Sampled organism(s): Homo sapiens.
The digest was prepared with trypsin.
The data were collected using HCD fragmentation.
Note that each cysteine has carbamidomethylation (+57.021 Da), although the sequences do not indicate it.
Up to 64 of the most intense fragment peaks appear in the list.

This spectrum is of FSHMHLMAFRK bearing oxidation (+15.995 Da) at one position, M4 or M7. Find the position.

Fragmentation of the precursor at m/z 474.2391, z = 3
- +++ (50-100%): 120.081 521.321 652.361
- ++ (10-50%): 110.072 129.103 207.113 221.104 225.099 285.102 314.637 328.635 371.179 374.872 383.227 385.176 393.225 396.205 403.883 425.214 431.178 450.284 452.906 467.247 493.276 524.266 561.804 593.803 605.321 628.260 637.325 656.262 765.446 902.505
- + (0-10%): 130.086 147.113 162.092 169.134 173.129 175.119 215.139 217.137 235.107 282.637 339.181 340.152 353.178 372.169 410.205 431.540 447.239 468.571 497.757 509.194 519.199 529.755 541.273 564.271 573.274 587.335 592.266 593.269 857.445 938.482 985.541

With the modification at M4, the peptide reads FSHM(+15.99)HLMAFRK. It is M4, and not M7, that fits y5 at 652.361, b5 at 656.262 and y6 at 765.446.

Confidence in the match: 0.99
Annotated peaks: Imm-H at 110.072; Imm-F at 120.081; y1-H2O at 129.103; y1-NH3 at 130.086; y1 at 147.113; a2 at 207.113; int. SH at 225.099; b2 at 235.107; int. HM(+15.99) at 285.102; b5++ at 328.635; b3 at 372.169; y6++ at 383.227; b6++ at 385.176; y9+++ at 396.205; y10+++ at 425.214; y3 at 450.284; parent-CH4SO+++ at 452.906; int. SHM(+15.99)H at 509.194; b4 at 519.199; y4 at 521.321; y9-CH4SO++ at 561.804; b5-CH4SO at 592.266; y9++ at 593.803; y10-CH4SO++ at 605.321; y10++ at 637.325; y5 at 652.361; b5 at 656.262; y6 at 765.446; y7 at 902.505; y8-CH4SO at 985.541